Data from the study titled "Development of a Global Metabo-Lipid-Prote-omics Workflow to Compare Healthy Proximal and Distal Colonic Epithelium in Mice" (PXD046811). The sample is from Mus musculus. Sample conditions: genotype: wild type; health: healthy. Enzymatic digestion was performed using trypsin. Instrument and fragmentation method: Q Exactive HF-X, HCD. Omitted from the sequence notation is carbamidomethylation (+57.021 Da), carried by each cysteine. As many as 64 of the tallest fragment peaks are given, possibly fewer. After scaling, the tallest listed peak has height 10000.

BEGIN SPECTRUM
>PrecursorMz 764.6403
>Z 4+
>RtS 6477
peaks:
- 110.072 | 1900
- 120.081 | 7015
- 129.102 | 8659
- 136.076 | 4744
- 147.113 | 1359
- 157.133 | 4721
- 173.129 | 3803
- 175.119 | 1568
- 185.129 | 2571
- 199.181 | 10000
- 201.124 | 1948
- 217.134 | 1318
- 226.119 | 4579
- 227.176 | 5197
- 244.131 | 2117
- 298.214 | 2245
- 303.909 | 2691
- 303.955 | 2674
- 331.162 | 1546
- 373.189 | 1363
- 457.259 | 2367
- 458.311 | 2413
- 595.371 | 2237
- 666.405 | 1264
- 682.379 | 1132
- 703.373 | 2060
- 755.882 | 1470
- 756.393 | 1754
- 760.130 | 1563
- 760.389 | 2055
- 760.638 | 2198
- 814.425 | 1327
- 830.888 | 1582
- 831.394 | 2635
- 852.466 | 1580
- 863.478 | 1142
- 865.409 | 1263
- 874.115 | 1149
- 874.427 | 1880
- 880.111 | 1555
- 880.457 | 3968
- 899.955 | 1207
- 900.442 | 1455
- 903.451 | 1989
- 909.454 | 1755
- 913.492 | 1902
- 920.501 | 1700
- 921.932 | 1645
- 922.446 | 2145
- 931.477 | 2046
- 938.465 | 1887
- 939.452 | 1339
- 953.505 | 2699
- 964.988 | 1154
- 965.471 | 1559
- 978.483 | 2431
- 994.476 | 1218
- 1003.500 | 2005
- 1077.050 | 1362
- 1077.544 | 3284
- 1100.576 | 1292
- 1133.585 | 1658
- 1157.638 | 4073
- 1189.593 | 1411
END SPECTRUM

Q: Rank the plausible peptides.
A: DKSSPFQLFGSPHGEDLLFTDAAHGLLR (confidence 0.99)

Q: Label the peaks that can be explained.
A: 110.072 (imm H) | 120.081 (imm F) | 175.119 (y(1)) | 226.119 (b(2)-H2O) | 244.131 (b(2)) | 331.162 (b(3)) | 373.189 (PFQ internal) | 458.311 (y(4)) | 595.371 (y(5)) | 666.405 (y(6)) | 760.130 (parent-H2O^4) | 760.389 (parent-NH3^4) | 760.638 (parent-NH3^4 M+1) | 814.425 (y(15)^2) | 852.466 (y(8)) | 865.409 (b(16)^2) | 874.427 (y(16)-NH3^2) | 880.111 (y(24)^3) | 903.451 (b(8)) | 921.932 (b(17)^2) | 931.477 (y(17)^2) | 953.505 (y(9)) | 978.483 (b(18)^2) | 1003.500 (y(19)^2) | 1077.050 (y(20)^2) | 1077.544 (y(20)^2 M+1) | 1100.576 (y(10)) | 1133.585 (y(21)^2)

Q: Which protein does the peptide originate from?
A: Inhibitor of carbonic anhydrase (Inhca, Q9DBD0), residues 296 to 323.